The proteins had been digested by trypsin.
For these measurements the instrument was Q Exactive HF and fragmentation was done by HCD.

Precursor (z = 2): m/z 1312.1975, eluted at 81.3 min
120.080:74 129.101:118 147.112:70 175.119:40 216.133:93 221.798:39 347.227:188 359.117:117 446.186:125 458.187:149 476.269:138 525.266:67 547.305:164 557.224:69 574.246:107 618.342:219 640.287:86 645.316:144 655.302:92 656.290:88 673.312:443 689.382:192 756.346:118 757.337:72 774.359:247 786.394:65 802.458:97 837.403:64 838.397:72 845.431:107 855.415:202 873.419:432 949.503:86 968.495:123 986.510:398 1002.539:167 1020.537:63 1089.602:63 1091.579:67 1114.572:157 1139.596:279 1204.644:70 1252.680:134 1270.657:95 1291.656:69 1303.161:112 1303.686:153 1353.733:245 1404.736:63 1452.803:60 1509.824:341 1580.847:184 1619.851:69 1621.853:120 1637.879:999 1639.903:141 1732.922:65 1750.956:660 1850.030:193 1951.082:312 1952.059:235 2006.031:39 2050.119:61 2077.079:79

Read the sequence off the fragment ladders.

Precursor m/z = 1312.1975, charge = 2+, neutral mass = 2622.380 Da.

The y ladder begins at 19.018 (water plus a proton) and is read from the C-terminus:
y1 147.112: +128.094 = K
y3 347.227: +200.115 = possibly L/I + S, or T + V
y4 476.269: +129.042 = E
y5 547.305: +71.036 = A
y6 618.342: +71.037 = A
y7 689.382: +71.040 = A
y8 802.458: +113.076 = L/I
y10 1002.539: +200.081 = possibly A + E
y11 1139.596: +137.057 = H
y12 1252.680: +113.084 = L/I
y13 1353.733: +101.053 = T
y14 1452.803: +99.070 = V
y15 1509.824: +57.021 = G
y16 1580.847: +71.023 = A
y17 1637.879: +57.032 = G
y18 1750.956: +113.077 = L/I
y19 1850.030: +99.074 = V
y20 1951.082: +101.052 = T
From the last y ion up to MH+: 672.31 = an open gap

With a proton (1.007) as the starting point, the b ladder from the N-terminus reads:
b2 216.133: +215.126 = possibly K + S
b4 446.186: +230.053 = a gap consistent with D + D
b5 574.246: +128.060 = Q
b6 673.312: +99.066 = V
b7 774.359: +101.047 = T
b8 873.419: +99.060 = V
b9 986.510: +113.091 = L/I
b? 1114.572: +128.062 = possibly Q, or A + G
b? 1270.657: +156.085 = possibly R, or G + V
b? 1621.853: +351.196 = an open gap
b? 2077.079: +455.226 = an open gap

So far the sequence reads [gap 215.126][gap 230.053]QVTVLGAGVTLH[gap 200.081]LAAAE[gap 200.115]K, with masses in place of the unread parts. I and L are not distinguished.

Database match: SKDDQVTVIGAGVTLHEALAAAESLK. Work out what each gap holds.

- SK: calculated 215.127, observed 215.126
- DD: calculated 230.054, observed 230.053
- EA: calculated 200.080, observed 200.081
- SL: calculated 200.116, observed 200.115
Whole peptide: calculated 2622.386 Da, measured 2622.380.

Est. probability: 0.99
Labelled peaks: 129.101: y1-H2O, 147.112: y1, 216.133: b2, 347.227: y3, 359.117: internal-DDQ, 446.186: b4, 458.187: internal-DDQV, 476.269: y4, 547.305: y5, 557.224: b5-NH3, 574.246: b5, 618.342: y6, 645.316: a6, 655.302: b6-H2O, 656.290: b6-NH3, 673.312: b6, 689.382: y7, 756.346: b7-H2O, 757.337: b7-NH3, 774.359: b7, 802.458: y8, 845.431: a8, 855.415: b8-H2O, 873.419: b8, 968.495: b9-H2O, 986.510: b9, 1002.539: y10, 1089.602: y22²⁺, 1114.572: b11, 1139.596: y11, 1204.644: y24²⁺, 1252.680: y12, 1270.657: b13, 1303.686: prec-NH3²⁺, 1353.733: y13, 1452.803: y14, 1509.824: y15, 1580.847: y16, 1619.851: y17-H2O, 1621.853: b16, 1637.879: y17, 1750.956: y18, 1850.030: y19, 1951.082: y20, 2006.031: b20, 2050.119: y21, 2077.079: b21